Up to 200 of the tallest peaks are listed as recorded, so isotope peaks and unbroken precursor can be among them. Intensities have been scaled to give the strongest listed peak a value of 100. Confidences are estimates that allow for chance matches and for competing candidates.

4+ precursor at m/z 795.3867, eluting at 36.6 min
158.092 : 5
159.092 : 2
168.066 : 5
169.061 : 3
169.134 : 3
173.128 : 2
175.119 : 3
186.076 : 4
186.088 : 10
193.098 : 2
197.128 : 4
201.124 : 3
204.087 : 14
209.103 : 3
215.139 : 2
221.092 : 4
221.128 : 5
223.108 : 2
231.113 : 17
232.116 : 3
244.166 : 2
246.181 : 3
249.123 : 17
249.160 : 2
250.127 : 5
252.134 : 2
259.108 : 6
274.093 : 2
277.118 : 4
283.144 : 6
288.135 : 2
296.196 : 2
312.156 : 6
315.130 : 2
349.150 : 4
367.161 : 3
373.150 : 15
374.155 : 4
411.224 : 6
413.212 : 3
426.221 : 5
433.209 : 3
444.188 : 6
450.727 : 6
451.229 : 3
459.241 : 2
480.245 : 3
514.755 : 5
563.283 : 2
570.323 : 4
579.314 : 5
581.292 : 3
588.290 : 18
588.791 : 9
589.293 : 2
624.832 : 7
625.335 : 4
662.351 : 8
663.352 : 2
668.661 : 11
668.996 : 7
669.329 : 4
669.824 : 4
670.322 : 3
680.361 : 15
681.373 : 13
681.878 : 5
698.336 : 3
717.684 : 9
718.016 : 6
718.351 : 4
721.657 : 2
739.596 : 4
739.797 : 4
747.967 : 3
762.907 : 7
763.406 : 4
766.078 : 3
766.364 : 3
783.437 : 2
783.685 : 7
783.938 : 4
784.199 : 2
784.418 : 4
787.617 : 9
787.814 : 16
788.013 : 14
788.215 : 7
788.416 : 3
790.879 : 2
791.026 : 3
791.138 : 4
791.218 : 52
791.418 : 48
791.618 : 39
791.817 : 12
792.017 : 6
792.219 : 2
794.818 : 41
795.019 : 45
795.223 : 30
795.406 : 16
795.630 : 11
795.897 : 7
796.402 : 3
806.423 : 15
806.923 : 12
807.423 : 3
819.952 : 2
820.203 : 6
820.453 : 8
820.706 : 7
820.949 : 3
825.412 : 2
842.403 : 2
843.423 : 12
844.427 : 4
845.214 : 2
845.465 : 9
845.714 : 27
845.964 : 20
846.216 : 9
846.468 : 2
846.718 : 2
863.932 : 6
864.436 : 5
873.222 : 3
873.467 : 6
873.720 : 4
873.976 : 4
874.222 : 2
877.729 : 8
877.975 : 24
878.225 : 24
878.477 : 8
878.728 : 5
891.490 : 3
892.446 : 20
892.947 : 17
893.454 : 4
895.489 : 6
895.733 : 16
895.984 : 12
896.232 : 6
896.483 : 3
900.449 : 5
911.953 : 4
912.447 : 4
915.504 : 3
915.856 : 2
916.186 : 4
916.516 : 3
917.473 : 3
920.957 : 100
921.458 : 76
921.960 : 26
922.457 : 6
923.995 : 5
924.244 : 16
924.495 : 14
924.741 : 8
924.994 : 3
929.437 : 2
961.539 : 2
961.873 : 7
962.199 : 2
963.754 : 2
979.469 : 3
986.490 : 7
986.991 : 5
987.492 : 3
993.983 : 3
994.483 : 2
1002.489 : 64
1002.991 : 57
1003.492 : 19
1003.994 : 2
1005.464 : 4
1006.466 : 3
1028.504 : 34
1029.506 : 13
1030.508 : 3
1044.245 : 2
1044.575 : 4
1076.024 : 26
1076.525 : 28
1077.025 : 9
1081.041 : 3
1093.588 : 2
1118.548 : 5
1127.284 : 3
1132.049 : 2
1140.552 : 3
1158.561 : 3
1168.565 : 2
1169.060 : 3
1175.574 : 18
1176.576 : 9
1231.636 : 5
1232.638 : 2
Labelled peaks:
* 175.12 = y1
* 426.22 = y4
* 624.83 = y10^2
* 681.37 = y11^2
* 762.91 = y12^2
* 806.42 = y13^2
* 863.93 = y14^2
* 892.45 = y15^2
* 920.96 = y16^2
* 1002.49 = y17^2
* 668.66 = y17^3
* 1076.02 = y18^2
* 717.68 = y18^3
* 1168.57 = y20^2
* 197.13 = b2
* 296.20 = b3
* 411.22 = b4
* 579.31 = b6
* 680.36 = b7
* 843.42 = b8
* 900.45 = b9
* 1028.50 = b10
* 1175.57 = b11
* 158.09 = y1-NH3
* 842.40 = y7-NH3
* 1005.46 = y8-NH3
* 1118.55 = y9-NH3
* 1231.64 = y10-NH3
* 911.95 = y16-H2O^2
* 993.98 = y17-NH3^2
* 662.35 = b7-H2O
* 825.41 = b8-H2O
* 169.13 = a2
* 790.88 = parent-H2O^4
* 791.14 = parent-NH3^4
* 312.16 = int PVD
* 349.15 = int YGQ
* 433.21 = int PATY
* 480.25 = int PVDPA
* 581.29 = int PVDPAT
* 625.34 = y10^2 13C
* 663.35 = b7-H2O 13C
* 669.00 = y17^3 13C
* 669.33 = y17^3 13C2
* 681.88 = y11^2 13C
* 718.02 = y18^3 13C
* 718.35 = y18^3 13C2
* 763.41 = y12^2 13C
* 806.92 = y13^2 13C
* 807.42 = y13^2 13C2
* 844.43 = b8 13C
* 864.44 = y14^2 13C
* 892.95 = y15^2 13C
* 893.45 = y15^2 13C2
* 912.45 = y16-H2O^2 13C
* 921.46 = y16^2 13C
* 921.96 = y16^2 13C2
* 922.46 = y16^2 13C3
* 994.48 = y17-NH3^2 13C
* 1002.99 = y17^2 13C
* 1003.49 = y17^2 13C2
* 1003.99 = y17^2 13C3
* 1006.47 = y8-NH3 13C
* 1029.51 = b10 13C
* 1030.51 = b10 13C2
* 1076.53 = y18^2 13C
* 1077.03 = y18^2 13C2
* 1169.06 = y20^2 13C
* 1176.58 = b11 13C
* 1232.64 = y10-NH3 13C
Likeliest peptide: VPVDPATYGQFYGGDSYIILYNYRHGGR, probability 95%
PTMs: none; Elemental formula: C147H208N38O42; Bond coverage: 18 of 27; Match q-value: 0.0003; Stretches of unproven order: V1-P2, P5-A6, I19-R24, H25-G27

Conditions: Recorded for this sample: material: plasma. enzyme=trypsin. Peptides were fragmented with HCD.